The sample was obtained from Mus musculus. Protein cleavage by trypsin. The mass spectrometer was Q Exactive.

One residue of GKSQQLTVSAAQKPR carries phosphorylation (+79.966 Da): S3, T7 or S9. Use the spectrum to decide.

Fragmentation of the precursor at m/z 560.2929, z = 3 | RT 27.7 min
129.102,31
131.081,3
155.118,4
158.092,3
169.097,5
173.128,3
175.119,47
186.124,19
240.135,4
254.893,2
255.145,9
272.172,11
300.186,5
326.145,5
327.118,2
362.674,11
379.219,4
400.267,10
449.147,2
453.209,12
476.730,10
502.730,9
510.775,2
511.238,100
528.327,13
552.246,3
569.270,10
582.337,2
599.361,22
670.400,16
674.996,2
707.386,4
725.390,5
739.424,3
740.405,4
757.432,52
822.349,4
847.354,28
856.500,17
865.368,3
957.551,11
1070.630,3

The site turns out to be S3: GKS[+79.9663]QQLTVSAAQKPR. y(9) at 957.551 and y(10) at 1070.630 can be explained by S3 but not by T7. The site that agrees with y(7) at 757.432, y(8) at 856.500 and y(9) at 957.551 is S3 and not S9.

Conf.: almost certain
Peak assignments: 158.092 y(1)-NH3, 169.097 b(2)-NH3, 175.119 y(1), 186.124 b(2), 255.145 b(3)-H3PO4, 272.172 y(2), 300.186 y(5)++, 379.219 y(7)++, 400.267 y(3), 453.209 b(8)-NH3++, 528.327 y(4), 582.337 y(5)-NH3, 599.361 y(5), 670.400 y(6), 725.390 b(7)-H3PO4, 739.424 y(7)-H2O, 740.405 y(7)-NH3, 757.432 y(7), 856.500 y(8), 957.551 y(9), 1070.630 y(10)